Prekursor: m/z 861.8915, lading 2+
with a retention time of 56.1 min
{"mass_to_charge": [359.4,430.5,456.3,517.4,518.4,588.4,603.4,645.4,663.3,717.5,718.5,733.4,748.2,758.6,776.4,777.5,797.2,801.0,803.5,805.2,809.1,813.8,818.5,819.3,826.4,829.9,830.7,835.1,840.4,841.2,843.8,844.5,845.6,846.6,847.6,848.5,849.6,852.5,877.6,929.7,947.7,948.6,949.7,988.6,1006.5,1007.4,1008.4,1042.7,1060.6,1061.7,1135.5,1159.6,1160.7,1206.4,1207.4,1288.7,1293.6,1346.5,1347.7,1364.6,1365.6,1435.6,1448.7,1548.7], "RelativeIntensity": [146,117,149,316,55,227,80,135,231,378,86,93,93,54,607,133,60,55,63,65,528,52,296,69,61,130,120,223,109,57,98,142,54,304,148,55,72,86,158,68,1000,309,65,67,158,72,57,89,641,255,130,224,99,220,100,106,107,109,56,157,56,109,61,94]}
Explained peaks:
* 359.4 = y3
* 430.5 = y4
* 517.4 = y5
* 518.4 = y5 M+1
* 588.4 = y6
* 645.4 = b6-H2O
* 663.3 = b6
* 717.5 = y7
* 718.5 = y7 M+1
* 776.4 = b7
* 777.5 = b7 M+1
* 805.2 = y14^2+
* 846.6 = y8
* 847.6 = y8 M+1
* 877.6 = b8
* 929.7 = y9-H2O
* 947.7 = y9
* 948.6 = y9 M+1
* 988.6 = b9-H2O
* 1006.5 = b9
* 1007.4 = b9 M+1
* 1042.7 = y10-H2O
* 1060.6 = y10
* 1061.7 = y10 M+1
* 1135.5 = b10
* 1159.6 = y11
* 1160.7 = y11 M+1
* 1288.7 = y12
* 1293.6 = b12
* 1346.5 = b13-H2O
* 1347.7 = b13-H2O M+1
* 1364.6 = b13
* 1365.6 = b13 M+1
* 1435.6 = b14
* 1448.7 = y13
* 1548.7 = b15
Best hit: GGC[+57.0215]C[+57.0215]EVITEEASAALR
Conf.: 99%
PTMs: carbamidomethylation on C3 and carbamidomethylation on C4; Chemical formula: C68H115N21O27S2; Calculated monoisotopic mass: 1721.7713 Da; Precursor mass error: -1.6 ppm; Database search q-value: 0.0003; Observed mass: 1721.768 Da; Order not shown by the fragments: none

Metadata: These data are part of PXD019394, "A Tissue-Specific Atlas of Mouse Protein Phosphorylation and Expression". The sample was taken from Mus musculus. Recorded for this sample: run type: fraction series; material: brain; extract: whole proteome, in-gel tryptic digest; fraction: 1. Digested with trypsin. Tandem mass spectra were obtained on LTQ Orbitrap by means of CID fragmentation. Low-resolution MS/MS; allow 0.5 m/z on fragment masses.